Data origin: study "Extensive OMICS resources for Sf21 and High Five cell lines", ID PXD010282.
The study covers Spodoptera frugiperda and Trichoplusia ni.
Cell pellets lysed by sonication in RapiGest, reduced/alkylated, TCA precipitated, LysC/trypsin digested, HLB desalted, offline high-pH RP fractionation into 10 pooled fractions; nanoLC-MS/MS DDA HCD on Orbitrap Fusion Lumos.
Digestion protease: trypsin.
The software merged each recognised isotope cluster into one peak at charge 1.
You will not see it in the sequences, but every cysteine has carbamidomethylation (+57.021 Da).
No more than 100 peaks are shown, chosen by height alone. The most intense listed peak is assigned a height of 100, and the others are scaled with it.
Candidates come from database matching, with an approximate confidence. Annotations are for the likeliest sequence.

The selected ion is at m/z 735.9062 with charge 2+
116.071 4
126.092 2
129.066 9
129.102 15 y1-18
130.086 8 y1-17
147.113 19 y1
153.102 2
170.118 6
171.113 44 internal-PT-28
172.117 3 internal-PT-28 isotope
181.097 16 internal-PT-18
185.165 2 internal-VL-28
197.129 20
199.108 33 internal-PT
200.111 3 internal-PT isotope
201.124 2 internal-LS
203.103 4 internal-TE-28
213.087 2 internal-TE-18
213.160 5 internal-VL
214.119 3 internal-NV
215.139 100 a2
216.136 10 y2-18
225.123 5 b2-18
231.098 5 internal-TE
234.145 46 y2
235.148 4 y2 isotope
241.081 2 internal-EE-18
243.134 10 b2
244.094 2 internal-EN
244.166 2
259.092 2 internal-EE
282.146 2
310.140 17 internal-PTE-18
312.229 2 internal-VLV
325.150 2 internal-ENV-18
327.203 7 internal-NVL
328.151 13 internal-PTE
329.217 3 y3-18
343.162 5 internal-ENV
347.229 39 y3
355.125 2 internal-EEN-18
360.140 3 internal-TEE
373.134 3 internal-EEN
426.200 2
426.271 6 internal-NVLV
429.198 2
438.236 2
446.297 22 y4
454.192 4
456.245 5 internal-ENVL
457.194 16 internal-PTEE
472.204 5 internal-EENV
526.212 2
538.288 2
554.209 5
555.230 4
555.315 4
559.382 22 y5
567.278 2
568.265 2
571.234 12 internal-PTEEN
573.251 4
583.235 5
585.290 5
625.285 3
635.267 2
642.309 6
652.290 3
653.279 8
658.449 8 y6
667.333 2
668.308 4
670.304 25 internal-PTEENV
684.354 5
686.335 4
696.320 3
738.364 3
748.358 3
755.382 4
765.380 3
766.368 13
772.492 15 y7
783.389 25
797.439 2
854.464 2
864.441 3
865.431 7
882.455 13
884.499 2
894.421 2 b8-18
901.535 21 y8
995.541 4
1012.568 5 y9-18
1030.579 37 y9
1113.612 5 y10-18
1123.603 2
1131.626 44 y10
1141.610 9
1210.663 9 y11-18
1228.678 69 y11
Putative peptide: EIPTEENVLVLSK
Probability correct: 99%
Mass error: +0.1 ppm
Explained intensity: 77%
Cleavages seen: 11 of 12
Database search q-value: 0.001
Specificity: one end was not made by the enzyme
Order not fixed by the main ion series: E1-I2